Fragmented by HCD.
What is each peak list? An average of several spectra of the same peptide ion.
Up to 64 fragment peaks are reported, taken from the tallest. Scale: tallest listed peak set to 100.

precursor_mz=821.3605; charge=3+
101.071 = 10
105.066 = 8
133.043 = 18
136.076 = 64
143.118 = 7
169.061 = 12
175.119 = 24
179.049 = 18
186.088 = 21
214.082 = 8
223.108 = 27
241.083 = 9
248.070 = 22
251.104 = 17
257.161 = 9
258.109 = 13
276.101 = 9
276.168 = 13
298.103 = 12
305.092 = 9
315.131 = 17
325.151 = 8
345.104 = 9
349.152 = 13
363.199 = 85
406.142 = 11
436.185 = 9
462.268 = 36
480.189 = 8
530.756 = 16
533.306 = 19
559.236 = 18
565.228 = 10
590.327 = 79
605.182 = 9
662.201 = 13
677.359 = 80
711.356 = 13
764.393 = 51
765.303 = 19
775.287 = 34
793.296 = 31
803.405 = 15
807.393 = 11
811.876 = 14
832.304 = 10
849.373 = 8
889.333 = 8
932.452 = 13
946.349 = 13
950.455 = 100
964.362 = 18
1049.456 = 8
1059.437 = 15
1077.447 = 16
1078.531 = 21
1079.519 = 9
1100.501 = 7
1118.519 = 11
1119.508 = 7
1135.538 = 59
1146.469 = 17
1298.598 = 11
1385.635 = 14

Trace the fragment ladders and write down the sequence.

A precursor at m/z 821.3605 with charge 3+ means a neutral mass of 2461.060 Da.

y ladder (C-terminus first), start = water + proton (19.018):
y1 175.119: +156.101 = R
y2 276.168: +101.049 = T
y3 363.199: +87.031 = S
y4 462.268: +99.069 = V
y5 533.306: +71.038 = A
y6 590.327: +57.021 = G
y7 677.359: +87.032 = S
y8 764.393: +87.034 = S
y ion 950.455: +186.062 = a gap that could be W, or A + D, or E + G
y ion 1135.538: +185.083 = a gap that could be A + N, or G + Q
y ion 1298.598: +163.060 = Y
y ion 1385.635: +87.037 = S
Taking the last y ion from MH+ leaves 1076.43 = unidentified residues

b ladder, starting at 1.007 for a proton, read from the N-terminus:
b ion 248.070: +247.063 = unidentified residues
b ion 305.092: +57.022 = G
b ion 406.142: +101.050 = T
b ion 793.296: +387.154 = unidentified residues
b ion 964.362: +171.066 = a gap that could be G + N
b ion 1077.447: +113.085 = L/I

Partial sequence: [247.063]GT[387.154][171.066]LSY[185.083][186.062]SSGAVSTR. Each L may be isoleucine.

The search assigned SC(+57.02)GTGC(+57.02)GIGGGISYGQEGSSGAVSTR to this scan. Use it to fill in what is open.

The gap of 247.063 is SC(+57.02), calculated 247.063.
The gap of 387.154 is GC(+57.02)GI, calculated 387.158.
The gap of 171.066 is GGG, calculated 171.064.
The gap of 185.083 is GQ, calculated 185.080.
The gap of 186.062 is EG, calculated 186.064.
Calculated mass 2461.060 Da; observed 2461.060 Da.

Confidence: 99%
Annotation:
- y1, 175.119
- y2, 276.168
- y3, 363.199
- y4, 462.268
- y5, 533.306
- y6, 590.327
- y7, 677.359
- y8, 764.393
- y10, 950.455
- y12, 1135.538
- y13, 1298.598
- y14, 1385.635
- b2, 248.070
- b3, 305.092
- b4, 406.142
- b8, 793.296
- b11, 964.362
- b12, 1077.447
- y9-H2O, 803.405
- y10-H2O, 932.452
- y11-H2O²⁺, 530.756
- y12-NH3, 1118.519
- b6-H2O, 605.182
- b7-H2O, 662.201
- b8-H2O, 775.287
- b9-H2O, 832.304
- b10-H2O, 889.333
- b11-H2O, 946.349
- b12-H2O, 1059.437
- b13-H2O, 1146.469
- a8, 765.303
- a12, 1049.456
- int(GQ), 186.088
- int(SY-CO), 223.108
- int(SY), 251.104
- int(QE), 258.109
- int(GQE), 315.131
- int(YGQ), 349.152
- int(SYGQ), 436.185
- immonium Q, 101.071
- immonium C(cam), 133.043
- immonium Y, 136.076
- y12-NH3+i, 1119.508